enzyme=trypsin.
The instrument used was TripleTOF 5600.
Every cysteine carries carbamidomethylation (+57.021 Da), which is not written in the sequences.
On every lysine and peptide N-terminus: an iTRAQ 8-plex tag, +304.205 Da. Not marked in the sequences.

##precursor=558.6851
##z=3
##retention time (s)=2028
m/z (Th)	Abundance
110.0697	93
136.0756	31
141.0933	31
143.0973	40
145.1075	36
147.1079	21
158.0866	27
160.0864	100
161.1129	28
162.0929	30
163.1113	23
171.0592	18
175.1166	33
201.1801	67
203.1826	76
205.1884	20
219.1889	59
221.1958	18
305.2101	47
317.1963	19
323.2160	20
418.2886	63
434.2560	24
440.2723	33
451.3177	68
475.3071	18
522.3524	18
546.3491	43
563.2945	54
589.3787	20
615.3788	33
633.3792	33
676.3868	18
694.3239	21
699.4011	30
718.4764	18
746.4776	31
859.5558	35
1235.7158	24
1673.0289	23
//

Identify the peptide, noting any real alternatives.
LQSLLVQHK
Estimated probability: 98%
Close rivals: none

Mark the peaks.
mz,ion
451.3177,y(1) +K
418.2886,b(1) +L
546.3491,b(2) +Q
633.3792,b(3) +S
746.4776,b(4) +L
859.5558,b(5) +L
699.4011,y(3)-NH3
615.3788,b(3)-H2O
718.4764,a(4)
110.0697,H immonium
305.2101,cleaved tag

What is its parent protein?
Nesprin-3 (Syne3, Q4FZC9), residues 542 to 550.